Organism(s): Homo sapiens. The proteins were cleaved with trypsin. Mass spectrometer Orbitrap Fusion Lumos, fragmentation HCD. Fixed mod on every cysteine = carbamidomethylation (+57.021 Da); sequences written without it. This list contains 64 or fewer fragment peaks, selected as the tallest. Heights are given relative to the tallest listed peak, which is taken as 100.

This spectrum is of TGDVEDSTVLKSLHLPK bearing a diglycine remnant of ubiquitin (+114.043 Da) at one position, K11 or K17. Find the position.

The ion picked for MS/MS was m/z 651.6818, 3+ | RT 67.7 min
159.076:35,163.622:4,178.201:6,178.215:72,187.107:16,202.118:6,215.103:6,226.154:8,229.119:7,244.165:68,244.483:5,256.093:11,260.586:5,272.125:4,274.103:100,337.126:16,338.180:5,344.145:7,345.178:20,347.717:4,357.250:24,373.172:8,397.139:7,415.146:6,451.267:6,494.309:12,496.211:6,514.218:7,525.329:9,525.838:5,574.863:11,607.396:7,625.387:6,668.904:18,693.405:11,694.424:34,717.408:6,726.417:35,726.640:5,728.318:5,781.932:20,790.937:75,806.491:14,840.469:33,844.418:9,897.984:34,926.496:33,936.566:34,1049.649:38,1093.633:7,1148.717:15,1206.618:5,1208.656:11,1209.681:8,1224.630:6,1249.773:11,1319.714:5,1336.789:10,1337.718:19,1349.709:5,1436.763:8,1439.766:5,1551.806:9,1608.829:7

Looking at y2 at 244.165, y3 at 357.250 and y6 at 694.424, the match is with K11, not with K17. With the modification at K11, the peptide reads TGDVEDSTVLK(gg)SLHLPK.

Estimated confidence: 99%
Peak annotations: [(274.103, "b3"), (790.937, "y13 2+"), (244.165, "y2"), (1049.649, "y8"), (726.417, "y12 2+"), (159.076, "b2"), (897.984, "y15 2+"), (936.566, "y7"), (694.424, "y6"), (926.496, "y16 2+"), (840.469, "y14 2+"), (357.250, "y3"), (345.178, "a4"), (781.932, "y13-H2O 2+"), (668.904, "y11 2+"), (187.107, "internal DV-CO"), (1148.717, "y9"), (494.309, "y4"), (256.093, "b3-H2O"), (1249.773, "y10"), (574.863, "y9 2+"), (1336.789, "y11"), (525.329, "y8 2+"), (373.172, "b4"), (226.154, "y2-H2O"), (344.145, "internal DVE"), (607.396, "y5"), (229.119, "internal VE"), (215.103, "internal DV"), (451.267, "internal SLHL"), (625.387, "y10 2+"), (717.408, "y12-H2O 2+"), (338.180, "internal SLH"), (347.717, "y6 2+"), (272.125, "internal GDV")]